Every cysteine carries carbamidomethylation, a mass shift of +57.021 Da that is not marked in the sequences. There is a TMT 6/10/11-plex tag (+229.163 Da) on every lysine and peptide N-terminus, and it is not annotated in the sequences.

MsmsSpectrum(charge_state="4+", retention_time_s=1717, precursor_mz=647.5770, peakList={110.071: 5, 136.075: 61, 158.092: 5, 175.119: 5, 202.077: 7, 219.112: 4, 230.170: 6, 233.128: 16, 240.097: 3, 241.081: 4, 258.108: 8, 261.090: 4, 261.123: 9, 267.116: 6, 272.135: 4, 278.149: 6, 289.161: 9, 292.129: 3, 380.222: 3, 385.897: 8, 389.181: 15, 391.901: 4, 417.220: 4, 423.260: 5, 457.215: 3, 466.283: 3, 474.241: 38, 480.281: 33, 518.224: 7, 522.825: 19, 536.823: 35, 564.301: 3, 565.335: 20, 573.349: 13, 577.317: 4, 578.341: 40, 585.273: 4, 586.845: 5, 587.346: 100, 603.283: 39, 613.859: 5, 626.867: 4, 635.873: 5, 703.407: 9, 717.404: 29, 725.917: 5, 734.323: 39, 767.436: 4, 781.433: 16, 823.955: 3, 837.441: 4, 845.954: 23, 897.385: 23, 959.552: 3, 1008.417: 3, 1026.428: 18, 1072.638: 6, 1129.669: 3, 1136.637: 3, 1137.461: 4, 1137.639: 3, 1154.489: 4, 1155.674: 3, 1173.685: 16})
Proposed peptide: KEENLTPYQEYMEGQGGR, near certain, 99%
Molecular formula: C106[13C]8H177N27[15N]2O37S
Calculated mass: 2586.2790 Da
Mass error: -0.0 ppm
Explained intensity: 81%
Protein: Gliding motility lipoprotein GldK (gldK, A0AAD0YZ93)
Location: 141-158
Neutral mass: 2586.279 Da
Peak assignments:
m/z 136.075: Y immonium
m/z 158.092: y1-NH3
m/z 175.119: y1
m/z 230.170: cleaved tag
m/z 233.128: int PY-CO
m/z 240.097: int QE-H2O
m/z 258.108: int QE
m/z 261.090: int ME
m/z 261.123: int PY
m/z 272.135: y3-NH3
m/z 289.161: y3
m/z 292.129: int YQ
m/z 389.181: int PYQ
m/z 417.220: y4
m/z 423.260: b3²⁺
m/z 457.215: y5-NH3
m/z 474.241: y5
m/z 480.281: b4²⁺
m/z 518.224: int PYQE
m/z 536.823: b5²⁺
m/z 578.341: b6-H2O²⁺
m/z 585.273: y6-H2O
m/z 587.346: b6²⁺
m/z 603.283: y6
m/z 626.867: b7-H2O²⁺
m/z 635.873: b7²⁺
m/z 717.404: b8²⁺
m/z 734.323: y7
m/z 781.433: b9²⁺
m/z 837.441: b10-NH3²⁺
m/z 845.954: b10²⁺
m/z 897.385: y8
m/z 959.552: b4
m/z 1008.417: y9-H2O
m/z 1026.428: y9
m/z 1072.638: b5
m/z 1137.461: y10-NH3
m/z 1154.489: y10
m/z 1155.674: b6-H2O
m/z 1173.685: b6

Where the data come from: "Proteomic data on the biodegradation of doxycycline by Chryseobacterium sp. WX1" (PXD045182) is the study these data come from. The specimen is from Chryseobacterium sp. P567. Recorded for this sample: strain: WX1; material: cells; time: 24 h; medium: doxycycline degradation medium. The protease used was trypsin. MS/MS on Orbitrap Exploris 480, fragmentation by HCD.